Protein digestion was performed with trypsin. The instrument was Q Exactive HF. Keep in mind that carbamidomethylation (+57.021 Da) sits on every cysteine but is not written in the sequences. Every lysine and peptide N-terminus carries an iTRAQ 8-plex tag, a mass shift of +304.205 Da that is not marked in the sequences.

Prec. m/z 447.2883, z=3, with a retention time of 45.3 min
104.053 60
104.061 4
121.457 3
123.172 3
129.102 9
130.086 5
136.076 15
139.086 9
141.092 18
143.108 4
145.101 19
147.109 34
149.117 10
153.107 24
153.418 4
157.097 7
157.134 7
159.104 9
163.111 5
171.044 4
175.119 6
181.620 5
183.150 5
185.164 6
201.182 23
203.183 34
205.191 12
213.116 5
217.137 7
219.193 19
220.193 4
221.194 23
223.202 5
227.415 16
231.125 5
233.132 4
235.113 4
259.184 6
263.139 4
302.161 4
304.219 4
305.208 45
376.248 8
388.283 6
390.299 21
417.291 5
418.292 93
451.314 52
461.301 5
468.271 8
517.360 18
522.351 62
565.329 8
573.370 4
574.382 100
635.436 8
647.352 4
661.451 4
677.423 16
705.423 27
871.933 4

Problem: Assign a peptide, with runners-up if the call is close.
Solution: IVGMIAK [confident, 98%]

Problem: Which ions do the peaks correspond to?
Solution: imm M at 104.053 | int(VG-CO) at 129.102 | int(VG) at 157.097 | intact tag at 305.208 | a1 at 390.299 | b1 at 418.292 | y1 at 451.314 | b2 at 517.360 | y2 at 522.351 | b3 at 574.382 | y3 at 635.436 | a4 at 677.423 | b4 at 705.423

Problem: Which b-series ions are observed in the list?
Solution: b1, b2, b3 and b4.

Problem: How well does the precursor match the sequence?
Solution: The theoretical value, m/z 447.2912, yields a relative error of -6.5 ppm.